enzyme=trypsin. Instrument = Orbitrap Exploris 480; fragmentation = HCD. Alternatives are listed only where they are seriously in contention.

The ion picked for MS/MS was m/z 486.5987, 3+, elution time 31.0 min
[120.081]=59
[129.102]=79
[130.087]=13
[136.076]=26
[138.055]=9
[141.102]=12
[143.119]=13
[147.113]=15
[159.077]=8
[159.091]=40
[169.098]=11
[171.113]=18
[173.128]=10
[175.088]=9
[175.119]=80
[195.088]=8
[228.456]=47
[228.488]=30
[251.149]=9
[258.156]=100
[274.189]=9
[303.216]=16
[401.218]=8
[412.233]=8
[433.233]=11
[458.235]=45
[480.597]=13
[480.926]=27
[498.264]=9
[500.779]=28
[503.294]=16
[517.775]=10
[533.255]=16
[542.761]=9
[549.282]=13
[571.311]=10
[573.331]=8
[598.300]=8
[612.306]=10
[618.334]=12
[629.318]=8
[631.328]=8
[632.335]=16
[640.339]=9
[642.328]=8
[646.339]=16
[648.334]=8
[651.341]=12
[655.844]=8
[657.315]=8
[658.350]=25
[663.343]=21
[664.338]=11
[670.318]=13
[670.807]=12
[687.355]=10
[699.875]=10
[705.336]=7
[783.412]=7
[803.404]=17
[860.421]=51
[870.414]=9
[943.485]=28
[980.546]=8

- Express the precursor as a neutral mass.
  The value is 1456.774 Da, the product of (m/z − 1.00728) and 3.

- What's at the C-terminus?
  Arginine, i.e. R.

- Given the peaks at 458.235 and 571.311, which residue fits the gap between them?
  For a gap of 113.076, the match is leucine or isoleucine (L/I), with residue mass 113.084.

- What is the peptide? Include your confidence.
  #1 RSVDISLGDSPRR, high, 99%

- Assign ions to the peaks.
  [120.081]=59 unassigned
[129.102]=79 unassigned
[130.087]=13 unassigned
[136.076]=26 unassigned
[138.055]=9 unassigned
[141.102]=12 unassigned
[143.119]=13 unassigned
[147.113]=15 unassigned
[159.077]=8 unassigned
[159.091]=40 unassigned
[169.098]=11 unassigned
[171.113]=18 unassigned
[173.128]=10 unassigned
[175.088]=9 unassigned
[175.119]=80 y1
[195.088]=8 unassigned
[228.456]=47 unassigned
[228.488]=30 unassigned
[251.149]=9 unassigned
[258.156]=100 y4²⁺
[274.189]=9 unassigned
[303.216]=16 unassigned
[401.218]=8 unassigned
[412.233]=8 unassigned
[433.233]=11 unassigned
[458.235]=45 b4
[480.597]=13 parent-H2O³⁺
[480.926]=27 parent-NH3³⁺
[498.264]=9 unassigned
[500.779]=28 y9²⁺
[503.294]=16 unassigned
[517.775]=10 unassigned
[533.255]=16 unassigned
[542.761]=9 unassigned
[549.282]=13 y10-H2O²⁺
[571.311]=10 b5
[573.331]=8 unassigned
[598.300]=8 unassigned
[612.306]=10 unassigned
[618.334]=12 unassigned
[629.318]=8 unassigned
[631.328]=8 unassigned
[632.335]=16 unassigned
[640.339]=9 b6-H2O
[642.328]=8 b12²⁺
[646.339]=16 unassigned
[648.334]=8 unassigned
[651.341]=12 y12²⁺
[655.844]=8 unassigned
[657.315]=8 unassigned
[658.350]=25 b6
[663.343]=21 unassigned
[664.338]=11 unassigned
[670.318]=13 y6-NH3
[670.807]=12 unassigned
[687.355]=10 y6
[699.875]=10 unassigned
[705.336]=7 unassigned
[783.412]=7 y7-NH3
[803.404]=17 unassigned
[860.421]=51 unassigned
[870.414]=9 unassigned
[943.485]=28 b9
[980.546]=8 unassigned

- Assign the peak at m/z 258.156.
  m/z: 258.156 | Ion: y4²⁺ | Description: the last 4 residues (SPRR), charge 2+

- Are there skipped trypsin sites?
  Cleavage was missed after R1 and R12, for a total of 2.

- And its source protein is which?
  Pleckstrin homology domain-containing family A member 7 (PLEKHA7, Q6IQ23), residues 603 to 615.

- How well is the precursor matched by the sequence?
  Calculated m/z: 486.5988; error: -0.3 ppm.